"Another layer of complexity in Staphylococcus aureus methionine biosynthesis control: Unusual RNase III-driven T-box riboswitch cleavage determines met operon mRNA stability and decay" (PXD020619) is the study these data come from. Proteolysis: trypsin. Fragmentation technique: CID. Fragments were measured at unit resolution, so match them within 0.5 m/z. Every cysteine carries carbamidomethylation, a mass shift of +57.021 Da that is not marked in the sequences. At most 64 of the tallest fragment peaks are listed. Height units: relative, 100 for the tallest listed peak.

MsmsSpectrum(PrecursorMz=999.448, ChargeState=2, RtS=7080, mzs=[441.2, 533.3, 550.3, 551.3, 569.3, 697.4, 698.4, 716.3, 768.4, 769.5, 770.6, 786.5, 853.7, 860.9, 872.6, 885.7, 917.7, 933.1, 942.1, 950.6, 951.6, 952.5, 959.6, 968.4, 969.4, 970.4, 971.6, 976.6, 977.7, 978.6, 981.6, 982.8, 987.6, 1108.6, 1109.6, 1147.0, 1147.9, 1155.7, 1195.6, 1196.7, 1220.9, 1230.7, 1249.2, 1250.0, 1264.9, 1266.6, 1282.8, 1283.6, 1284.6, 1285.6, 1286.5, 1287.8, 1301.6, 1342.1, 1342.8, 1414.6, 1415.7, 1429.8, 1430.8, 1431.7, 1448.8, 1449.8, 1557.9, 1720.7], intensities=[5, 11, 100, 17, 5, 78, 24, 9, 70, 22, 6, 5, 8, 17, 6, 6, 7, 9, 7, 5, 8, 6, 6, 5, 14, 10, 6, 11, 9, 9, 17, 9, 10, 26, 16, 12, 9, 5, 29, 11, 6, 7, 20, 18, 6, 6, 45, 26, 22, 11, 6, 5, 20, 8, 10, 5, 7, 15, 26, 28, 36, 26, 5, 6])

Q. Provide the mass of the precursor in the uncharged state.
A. The calculation (m/z − 1.00728) × 2 returns 1996.881 Da.

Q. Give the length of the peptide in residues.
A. It has 16 residues.

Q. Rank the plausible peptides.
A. YNYQFSSNPEAFPFMR
ID confidence: confident

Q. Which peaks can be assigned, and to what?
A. 550.3 y4 | 697.4 y5 | 768.4 y6 | 1108.6 y9 | 1195.6 y10 | 1282.8 y11 | 1429.8 y12 | 1720.7 y14 | 860.9 y14++ | 441.2 b3 | 569.3 b4 | 716.3 b5 | 1230.7 b10 | 1301.6 b11 | 1448.8 b12 | 533.3 y4-NH3 | 786.5 b6-NH3 | 872.6 b7-H2O | 1431.7 b12-NH3 | 769.5 y6 iso1 | 1109.6 y9 iso1 | 1196.7 y10 iso1 | 1449.8 b12 iso1